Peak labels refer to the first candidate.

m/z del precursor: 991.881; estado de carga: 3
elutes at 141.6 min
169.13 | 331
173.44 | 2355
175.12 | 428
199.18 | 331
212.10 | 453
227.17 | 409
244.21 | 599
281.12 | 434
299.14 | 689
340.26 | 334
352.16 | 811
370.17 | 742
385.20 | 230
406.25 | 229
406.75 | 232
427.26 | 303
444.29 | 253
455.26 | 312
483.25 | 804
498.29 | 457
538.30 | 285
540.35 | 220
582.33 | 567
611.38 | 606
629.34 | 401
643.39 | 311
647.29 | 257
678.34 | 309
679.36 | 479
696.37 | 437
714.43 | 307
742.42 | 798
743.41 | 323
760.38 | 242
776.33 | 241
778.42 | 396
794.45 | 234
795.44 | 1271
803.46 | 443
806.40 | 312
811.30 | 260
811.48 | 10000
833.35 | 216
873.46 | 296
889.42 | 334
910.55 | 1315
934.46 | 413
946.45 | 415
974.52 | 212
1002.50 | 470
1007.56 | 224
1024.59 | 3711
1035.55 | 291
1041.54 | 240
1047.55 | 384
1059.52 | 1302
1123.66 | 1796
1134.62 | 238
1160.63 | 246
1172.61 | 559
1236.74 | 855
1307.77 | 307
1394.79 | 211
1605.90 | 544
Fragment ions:
ion	m/z
y8	811.48
y10	1024.59
y11	1123.66
y9	910.55
b10	1059.52
y12	1236.74
PNSAL internal	483.25
b7	742.42
PNSA internal	370.17
PNS internal	299.14
b6	611.38
PNSALV internal	582.33
b11	1172.61
y16	1605.90
b9	1002.50
PN internal	212.10
y16++	803.46
PNS-H2O internal	281.12
y1	175.12
b2	227.17
b3	340.26
a2	199.18
y6	643.39
y13	1307.77
y7	714.43
y4-NH3	427.26
b8	873.46
PAAQAV internal	538.30
y4	444.29
y8-NH3	794.45
y8++ M+1	406.75
y8++	406.25
y10-NH3	1007.56
b5	540.35
y14	1394.79
Candidates, best first:
#1 LILAEAMMEGLPVPNSALVNVPAAQAVVR, confident, 99%
Chemical formula: C132H225N35O38S2
Calculated monoisotopic mass: 2972.6191 Da
Matched intensity: 70%
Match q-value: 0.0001
From protein: CDK5 regulatory subunit-associated protein 2 (Cdk5rap2, Q8K389)
Protein positions: 991-1019
Protein's organism: Mus musculus
Precursor neutral mass: 2972.621 Da
Residues the ladder does not order: A4-E5, P12-V13, P14-N15, A24-Q25, A26-V28

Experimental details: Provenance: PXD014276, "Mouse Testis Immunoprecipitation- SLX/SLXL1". Sample: Mus musculus. The sample: material: testis lysate; treatment: SLX/SLXL1 antibody immunoprecipitation. Enzyme used for proteolysis: trypsin. Fragmentation method: HCD.